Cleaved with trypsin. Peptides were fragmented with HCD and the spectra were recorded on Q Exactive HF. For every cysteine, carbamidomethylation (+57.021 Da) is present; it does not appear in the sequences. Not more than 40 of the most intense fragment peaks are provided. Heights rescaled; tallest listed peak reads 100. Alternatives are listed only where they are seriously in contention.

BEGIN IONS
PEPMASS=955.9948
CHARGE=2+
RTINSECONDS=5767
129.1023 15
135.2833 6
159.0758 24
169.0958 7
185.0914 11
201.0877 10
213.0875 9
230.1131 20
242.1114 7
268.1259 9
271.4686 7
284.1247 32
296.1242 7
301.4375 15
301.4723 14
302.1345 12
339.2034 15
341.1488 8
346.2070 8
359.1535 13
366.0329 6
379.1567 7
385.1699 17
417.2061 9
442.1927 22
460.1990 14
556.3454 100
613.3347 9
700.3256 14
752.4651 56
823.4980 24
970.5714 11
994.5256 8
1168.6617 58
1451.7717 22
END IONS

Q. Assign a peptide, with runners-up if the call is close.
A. TGAETPADPTFAPVPIQAK (99%)

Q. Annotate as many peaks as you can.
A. 346.21: y3, 556.35: y5, 752.47: y7, 823.50: y8, 970.57: y9, 1168.66: y11, 1451.77: y14, 159.08: b2, 230.11: b3, 359.15: b4, 460.20: b5, 129.10: y1-H2O, 341.15: b4-H2O, 442.19: b5-H2O, 169.10: int(PA), 185.09: int(DP-CO), 201.09: int(AE), 213.09: int(DP), 284.12: int(PAD), 302.13: int(AET), 339.20: int(PIQ), 385.17: int(TPAD), 613.33: int(PTFAPV)

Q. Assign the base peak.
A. The peak at m/z 556.3454 is y5: the last 5 residues (PIQAK), charge 1+.